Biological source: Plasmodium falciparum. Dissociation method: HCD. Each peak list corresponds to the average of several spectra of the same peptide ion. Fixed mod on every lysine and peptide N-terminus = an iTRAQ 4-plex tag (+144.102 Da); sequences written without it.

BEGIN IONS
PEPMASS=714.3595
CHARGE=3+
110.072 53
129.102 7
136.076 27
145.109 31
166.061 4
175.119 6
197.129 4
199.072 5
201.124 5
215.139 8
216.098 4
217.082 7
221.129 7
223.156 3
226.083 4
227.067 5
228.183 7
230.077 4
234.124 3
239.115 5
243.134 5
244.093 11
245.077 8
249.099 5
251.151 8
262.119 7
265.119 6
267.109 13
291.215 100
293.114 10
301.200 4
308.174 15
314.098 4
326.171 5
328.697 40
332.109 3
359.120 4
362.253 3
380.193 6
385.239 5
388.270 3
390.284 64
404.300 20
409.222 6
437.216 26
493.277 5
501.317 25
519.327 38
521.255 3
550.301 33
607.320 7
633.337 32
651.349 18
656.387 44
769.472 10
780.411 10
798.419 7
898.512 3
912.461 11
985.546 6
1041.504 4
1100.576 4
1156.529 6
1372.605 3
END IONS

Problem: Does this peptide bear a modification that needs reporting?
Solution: No reportable modification.

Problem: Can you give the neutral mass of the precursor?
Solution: The value is 2140.057 Da, the product of (m/z − 1.00728) and 3.

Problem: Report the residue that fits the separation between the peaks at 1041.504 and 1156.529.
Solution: For a gap of 115.025, the match is aspartate (D), with residue mass 115.027.

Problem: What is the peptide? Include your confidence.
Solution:
1. YELTFNEDSEIHEVK: 99%

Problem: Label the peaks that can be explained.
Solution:
110.072,immonium H
136.076,immonium Y
145.109,whole tag
197.129,int. LT-18
199.072,int. SE-18
215.139,int. LT
216.098,int. NE-28
217.082,int. SE
223.156,int. IH-28
226.083,int. NE-18
227.067,int. ED-18
234.124,int. FN-28
239.115,int. HE-28
243.134,int. EL
244.093,int. NE
245.077,int. ED
249.099,int. HE-18
251.151,int. IH
262.119,int. FN
267.109,int. HE
291.215,y1
308.174,b1
314.098,int. EDS-18
328.697,y4^2
332.109,int. EDS
359.120,int. NED
380.193,int. EIH
385.239,y5^2
390.284,y2
409.222,a2
437.216,b2
493.277,y7^2
501.317,y3-18
519.327,y3
550.301,b3
633.337,b4-18
651.349,b4
656.387,y4
769.472,y5
780.411,b5-18
798.419,b5
898.512,y6
912.461,b6
985.546,y7
1041.504,b7
1100.576,y8
1156.529,b8
1372.605,b10

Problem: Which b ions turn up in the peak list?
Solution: b1, b2, b3, b4, b5, b6, b7, b8 and b10.